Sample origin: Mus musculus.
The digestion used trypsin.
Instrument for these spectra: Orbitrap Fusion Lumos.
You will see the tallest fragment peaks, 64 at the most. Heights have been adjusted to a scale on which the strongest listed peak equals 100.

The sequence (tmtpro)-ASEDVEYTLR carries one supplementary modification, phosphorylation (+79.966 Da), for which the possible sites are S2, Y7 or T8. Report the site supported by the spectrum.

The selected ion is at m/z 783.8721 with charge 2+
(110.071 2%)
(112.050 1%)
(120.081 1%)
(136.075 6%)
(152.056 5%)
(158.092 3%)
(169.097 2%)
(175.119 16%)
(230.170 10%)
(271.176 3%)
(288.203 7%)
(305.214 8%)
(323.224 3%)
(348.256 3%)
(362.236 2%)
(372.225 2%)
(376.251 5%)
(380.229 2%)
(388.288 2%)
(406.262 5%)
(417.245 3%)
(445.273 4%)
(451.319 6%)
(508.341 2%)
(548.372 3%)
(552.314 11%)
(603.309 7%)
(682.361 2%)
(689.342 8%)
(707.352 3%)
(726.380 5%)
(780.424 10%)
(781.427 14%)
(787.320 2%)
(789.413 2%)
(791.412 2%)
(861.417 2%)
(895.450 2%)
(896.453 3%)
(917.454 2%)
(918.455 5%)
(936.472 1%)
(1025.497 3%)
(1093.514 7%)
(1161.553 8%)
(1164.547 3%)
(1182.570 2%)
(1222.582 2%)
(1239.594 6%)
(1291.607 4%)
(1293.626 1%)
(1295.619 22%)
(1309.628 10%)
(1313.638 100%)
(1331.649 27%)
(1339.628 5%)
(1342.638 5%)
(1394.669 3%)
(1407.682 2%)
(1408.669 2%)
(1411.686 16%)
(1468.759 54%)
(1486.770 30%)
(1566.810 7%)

Site = S2; peptide = (tmtpro)-AS(ph)EDVEYTLR. There is a fit between y4 at 552.314, y6 at 780.424 and b4 at 787.320 and S2, and none between y4 at 552.314, y6 at 780.424 and b4 at 787.320 and Y7. A modification at S2 accounts for y4 at 552.314, y6 at 780.424 and b4 at 787.320, whereas one at T8 does not.

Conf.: 0.99
Interpreted peaks:
136.075,Y immonium
158.092,y1-NH3
175.119,y1
271.176,y2-NH3
288.203,y2
305.214,intact tag
348.256,a1
372.225,y3-NH3
376.251,b1
445.273,b2-H3PO4
552.314,y4
689.342,b4-H3PO4
780.424,y6
787.320,b4
895.450,y7
917.454,b6-H3PO4
1093.514,y9-H3PO4